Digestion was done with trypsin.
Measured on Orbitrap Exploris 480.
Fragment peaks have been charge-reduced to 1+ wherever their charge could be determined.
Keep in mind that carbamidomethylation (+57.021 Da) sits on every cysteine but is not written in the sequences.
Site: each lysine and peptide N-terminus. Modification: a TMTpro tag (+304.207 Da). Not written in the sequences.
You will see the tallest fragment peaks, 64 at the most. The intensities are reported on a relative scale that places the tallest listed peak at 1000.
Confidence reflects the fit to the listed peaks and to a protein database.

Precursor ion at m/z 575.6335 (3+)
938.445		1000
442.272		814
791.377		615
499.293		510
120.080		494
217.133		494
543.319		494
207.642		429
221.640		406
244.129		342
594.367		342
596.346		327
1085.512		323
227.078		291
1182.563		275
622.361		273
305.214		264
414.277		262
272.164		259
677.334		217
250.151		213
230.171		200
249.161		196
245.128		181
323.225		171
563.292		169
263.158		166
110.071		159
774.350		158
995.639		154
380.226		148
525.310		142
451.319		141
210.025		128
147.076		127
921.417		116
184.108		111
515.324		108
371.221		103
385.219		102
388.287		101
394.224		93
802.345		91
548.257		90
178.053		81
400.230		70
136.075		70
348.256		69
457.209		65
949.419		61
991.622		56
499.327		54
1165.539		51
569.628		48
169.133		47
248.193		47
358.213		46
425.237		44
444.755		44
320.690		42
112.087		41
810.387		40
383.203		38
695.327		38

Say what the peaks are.
| m/z | ion |
|---|---|
| 147.076 | y1 |
| 244.129 | y2 |
| 400.230 | y3 |
| 563.292 | y4 |
| 677.334 | y5 |
| 791.377 | y6 |
| 938.445 | y7 |
| 1085.512 | y8 |
| 1182.563 | y9 |
| 442.272 | b1 |
| 221.640 | b1++ |
| 543.319 | b2 |
| 272.164 | b2++ |
| 320.690 | b3++ |
| 394.224 | b4++ |
| 383.203 | y3-NH3 |
| 774.350 | y6-NH3 |
| 921.417 | y7-NH3 |
| 1165.539 | y9-NH3 |
| 525.310 | b2-H2O |
| 263.158 | b2-H2O++ |
| 622.361 | b3-H2O |
| 385.219 | b4-H2O++ |
| 414.277 | a1 |
| 515.324 | a2 |
| 569.628 | parent-H2O+++ |
| 217.133 | int. PF-CO |
| 245.128 | int. PF |
| 548.257 | int. NNYR |
| 110.071 | imm. H |
| 112.087 | imm. R-NH3 |
| 120.080 | imm. F |
| 136.075 | imm. Y |
| 305.214 | intact tag |

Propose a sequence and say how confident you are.
HTPFFNNYRPQ
Est. probability: 99%
Other candidates: n/a

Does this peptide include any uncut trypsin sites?
Zero.

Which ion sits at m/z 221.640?
Ion b1++ is the peak at m/z 221.640: the first residue (H), charge 2+.

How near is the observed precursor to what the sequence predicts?
+1.8 ppm, based on a calculated m/z of 575.6325.

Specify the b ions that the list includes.
b1, b2, b3 and b4.